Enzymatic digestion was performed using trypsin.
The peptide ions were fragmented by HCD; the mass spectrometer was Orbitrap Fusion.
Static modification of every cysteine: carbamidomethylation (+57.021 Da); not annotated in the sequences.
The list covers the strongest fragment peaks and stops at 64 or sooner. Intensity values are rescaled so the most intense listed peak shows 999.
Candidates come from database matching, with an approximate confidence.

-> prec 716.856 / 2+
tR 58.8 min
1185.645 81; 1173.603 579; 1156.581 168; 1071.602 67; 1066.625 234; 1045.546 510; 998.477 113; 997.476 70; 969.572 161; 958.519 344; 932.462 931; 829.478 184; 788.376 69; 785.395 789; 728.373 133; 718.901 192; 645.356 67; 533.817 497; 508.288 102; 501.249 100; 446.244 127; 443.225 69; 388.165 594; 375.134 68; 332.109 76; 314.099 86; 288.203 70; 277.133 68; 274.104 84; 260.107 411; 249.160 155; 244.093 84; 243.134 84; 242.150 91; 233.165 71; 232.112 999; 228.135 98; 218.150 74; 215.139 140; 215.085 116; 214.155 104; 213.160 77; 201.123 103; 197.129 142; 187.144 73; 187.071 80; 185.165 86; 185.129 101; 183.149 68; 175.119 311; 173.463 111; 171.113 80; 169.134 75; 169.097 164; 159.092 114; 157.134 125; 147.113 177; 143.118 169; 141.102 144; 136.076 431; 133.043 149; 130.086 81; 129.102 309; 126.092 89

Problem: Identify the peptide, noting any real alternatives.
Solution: CVQLFGGYGYIR (confident, 99%)

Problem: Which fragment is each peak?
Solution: 175.119 y1, 288.203 y2, 508.288 y4, 728.373 y6, 785.395 y7, 932.462 y8, 1045.546 y9, 1173.603 y10, 260.107 b2, 388.165 b3, 501.249 b4, 1156.581 y10-NH3, 133.043 a1, 232.112 a2, 214.155 int. QL-CO, 228.135 int. VQ, 242.150 int. QL, 136.076 imm Y

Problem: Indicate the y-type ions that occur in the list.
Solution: y1, y2, y4, y6, y7, y8, y9 and y10.

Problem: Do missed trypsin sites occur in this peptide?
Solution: None were missed.

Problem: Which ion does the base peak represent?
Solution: m/z 232.112 is a2: the first 2 residues (CV), charge 1+, minus CO.

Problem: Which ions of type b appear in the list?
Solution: b2, b3 and b4.